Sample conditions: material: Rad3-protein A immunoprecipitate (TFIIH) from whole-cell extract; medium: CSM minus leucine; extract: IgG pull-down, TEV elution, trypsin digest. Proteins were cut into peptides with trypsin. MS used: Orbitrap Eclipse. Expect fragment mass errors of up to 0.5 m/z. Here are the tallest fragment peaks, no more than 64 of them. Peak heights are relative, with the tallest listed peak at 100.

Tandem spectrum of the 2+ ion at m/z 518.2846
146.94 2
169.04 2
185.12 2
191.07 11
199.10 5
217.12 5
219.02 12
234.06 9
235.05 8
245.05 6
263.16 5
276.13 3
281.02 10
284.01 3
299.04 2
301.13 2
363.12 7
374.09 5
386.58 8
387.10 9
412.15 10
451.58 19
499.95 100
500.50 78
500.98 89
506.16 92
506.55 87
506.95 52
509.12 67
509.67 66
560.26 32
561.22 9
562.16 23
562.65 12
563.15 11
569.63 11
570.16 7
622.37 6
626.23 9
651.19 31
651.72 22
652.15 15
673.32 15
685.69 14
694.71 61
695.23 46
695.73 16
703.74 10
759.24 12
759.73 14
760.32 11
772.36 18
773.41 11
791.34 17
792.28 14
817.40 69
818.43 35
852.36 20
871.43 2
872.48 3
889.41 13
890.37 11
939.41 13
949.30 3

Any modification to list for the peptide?
None to report.

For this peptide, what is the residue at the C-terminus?
Lysine, i.e. K.

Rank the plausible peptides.
AFGSIWQVK
Match confidence: 0.99

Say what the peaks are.
  146.94 y1+
  374.09 y3+
  560.26 y4+
  673.32 y5+
  817.40 y7+
  219.02 b2+
  276.13 b3+
  363.12 b4+
  889.41 b8+
  772.36 b7-H2O+
  871.43 b8-H2O+
  872.48 b8-NH3+
  191.07 a2+
  509.12 precursor-H2O++
  561.22 y4+ iso1
  773.41 b7-H2O+ iso1
  818.43 y7+ iso1

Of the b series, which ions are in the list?
b2, b3, b4 and b8.

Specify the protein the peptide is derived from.
Mediator of RNA polymerase II transcription subunit 7 (MED7, Q08278), residues 78 to 86.

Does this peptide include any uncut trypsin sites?
Missed sites: 0.

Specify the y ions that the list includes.
y1, y3, y4, y5 and y7.